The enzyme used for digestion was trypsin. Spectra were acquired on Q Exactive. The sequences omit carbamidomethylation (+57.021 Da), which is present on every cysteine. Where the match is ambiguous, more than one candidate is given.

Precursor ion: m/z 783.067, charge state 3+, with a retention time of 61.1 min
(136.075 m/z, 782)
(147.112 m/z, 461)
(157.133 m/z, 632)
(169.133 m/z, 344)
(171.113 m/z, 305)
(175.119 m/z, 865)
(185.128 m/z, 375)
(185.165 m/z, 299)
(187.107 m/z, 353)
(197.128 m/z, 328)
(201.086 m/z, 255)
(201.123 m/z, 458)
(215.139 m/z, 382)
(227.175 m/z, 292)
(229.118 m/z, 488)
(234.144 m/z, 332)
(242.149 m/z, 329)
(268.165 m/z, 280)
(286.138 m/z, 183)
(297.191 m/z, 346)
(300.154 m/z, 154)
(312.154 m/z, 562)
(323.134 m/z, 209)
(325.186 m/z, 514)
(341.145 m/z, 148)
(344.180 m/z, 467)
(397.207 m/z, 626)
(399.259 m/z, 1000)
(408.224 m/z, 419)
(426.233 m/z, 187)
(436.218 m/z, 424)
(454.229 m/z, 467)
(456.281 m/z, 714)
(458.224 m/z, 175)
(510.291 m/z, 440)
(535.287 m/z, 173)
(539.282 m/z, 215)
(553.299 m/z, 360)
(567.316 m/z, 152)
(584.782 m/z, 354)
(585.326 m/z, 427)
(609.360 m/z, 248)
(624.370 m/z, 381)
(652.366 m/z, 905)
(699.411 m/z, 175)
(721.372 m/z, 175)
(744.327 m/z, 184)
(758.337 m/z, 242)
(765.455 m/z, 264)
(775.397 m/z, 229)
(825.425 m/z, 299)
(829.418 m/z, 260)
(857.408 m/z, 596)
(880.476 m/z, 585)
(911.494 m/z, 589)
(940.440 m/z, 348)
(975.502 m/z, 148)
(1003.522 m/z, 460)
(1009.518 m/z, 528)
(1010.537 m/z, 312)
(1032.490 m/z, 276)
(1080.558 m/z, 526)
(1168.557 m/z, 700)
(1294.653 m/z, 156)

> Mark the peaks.
* 136.075 = Y immonium
* 1168.557 = b11
* 397.207 = y3
* 857.408 = b8
* 880.476 = y8
* 312.154 = int(PVD)
* 1009.518 = y9
* 1080.558 = y10
* 229.118 = b2
* 147.112 = y1
* 201.123 = a2
* 510.291 = y4
* 584.782 = b11++
* 234.144 = y2
* 829.418 = a8
* 609.360 = y5
* 758.337 = b7
* 286.138 = int(DVA)
* 1294.653 = y12
* 300.154 = int(VAE)

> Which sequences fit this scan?
* IDDSGNRVPVDVAEGDVVIYSK [99%]

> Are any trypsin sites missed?
Yes, 1; the enzyme did not cut after R7.

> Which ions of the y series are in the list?
y1, y2, y3, y4, y5, y8, y9, y10 and y12.

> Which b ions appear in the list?
b2, b7, b8 and b11.